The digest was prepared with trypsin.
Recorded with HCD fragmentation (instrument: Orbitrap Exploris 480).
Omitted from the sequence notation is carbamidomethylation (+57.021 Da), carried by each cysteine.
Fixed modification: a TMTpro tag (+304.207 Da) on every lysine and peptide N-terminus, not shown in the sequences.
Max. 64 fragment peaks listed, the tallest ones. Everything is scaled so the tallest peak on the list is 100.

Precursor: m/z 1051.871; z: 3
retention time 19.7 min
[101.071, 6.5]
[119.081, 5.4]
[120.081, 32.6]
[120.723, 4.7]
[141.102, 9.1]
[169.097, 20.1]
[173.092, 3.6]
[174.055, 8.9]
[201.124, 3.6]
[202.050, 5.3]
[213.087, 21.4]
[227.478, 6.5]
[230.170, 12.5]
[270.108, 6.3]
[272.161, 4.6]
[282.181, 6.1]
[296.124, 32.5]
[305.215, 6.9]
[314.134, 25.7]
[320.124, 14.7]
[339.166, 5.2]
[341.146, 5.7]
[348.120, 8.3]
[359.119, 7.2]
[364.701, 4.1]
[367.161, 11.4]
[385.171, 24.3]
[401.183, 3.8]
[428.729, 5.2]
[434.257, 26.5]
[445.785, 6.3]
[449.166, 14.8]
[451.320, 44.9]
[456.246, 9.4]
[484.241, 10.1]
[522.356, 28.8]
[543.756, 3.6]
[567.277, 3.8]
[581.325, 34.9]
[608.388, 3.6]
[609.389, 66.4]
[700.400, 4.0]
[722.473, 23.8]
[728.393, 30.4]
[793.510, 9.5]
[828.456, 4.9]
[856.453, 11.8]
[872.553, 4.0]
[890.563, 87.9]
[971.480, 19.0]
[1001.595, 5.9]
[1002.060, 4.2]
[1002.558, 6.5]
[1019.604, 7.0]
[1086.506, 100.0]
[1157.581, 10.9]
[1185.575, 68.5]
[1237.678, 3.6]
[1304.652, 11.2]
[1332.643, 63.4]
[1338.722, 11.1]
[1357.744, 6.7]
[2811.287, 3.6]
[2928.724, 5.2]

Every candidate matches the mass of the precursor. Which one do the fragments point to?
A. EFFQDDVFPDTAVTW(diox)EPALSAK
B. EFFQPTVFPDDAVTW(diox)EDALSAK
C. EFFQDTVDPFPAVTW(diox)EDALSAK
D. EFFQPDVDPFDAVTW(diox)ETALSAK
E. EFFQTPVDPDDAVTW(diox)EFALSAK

EFFQDDVFPDTAVTW(diox)EPALSAK, candidate A.

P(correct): 0.90
Assignments:
mz,ion
451.32,y1+
522.36,y2+
609.39,y3+
722.47,y4+
793.51,y5+
890.56,y6+
445.79,y6++
1019.60,y7+
1237.68,y8+
1338.72,y9+
434.26,b1+
581.33,b2+
728.39,b3+
856.45,b4+
971.48,b5+
1086.51,b6+
1185.58,b7+
1332.64,b8+
872.55,y6-H2O+
1001.60,y7-H2O+
700.40,a3+
828.46,a4+
1157.58,a7+
1304.65,a8+
141.10,internal PA-CO
169.10,internal PA
173.09,internal TA
201.12,internal VT
213.09,internal PD
272.16,internal TAV
282.18,internal PAL
296.12,internal PDT-H2O
314.13,internal PDT
320.12,internal TW(diox)
348.12,internal W(diox)E
359.12,internal QDD
385.17,internal PDTA
449.17,internal TW(diox)E
484.24,internal PDTAV
101.07,immonium Q
120.08,immonium F
305.22,intact tag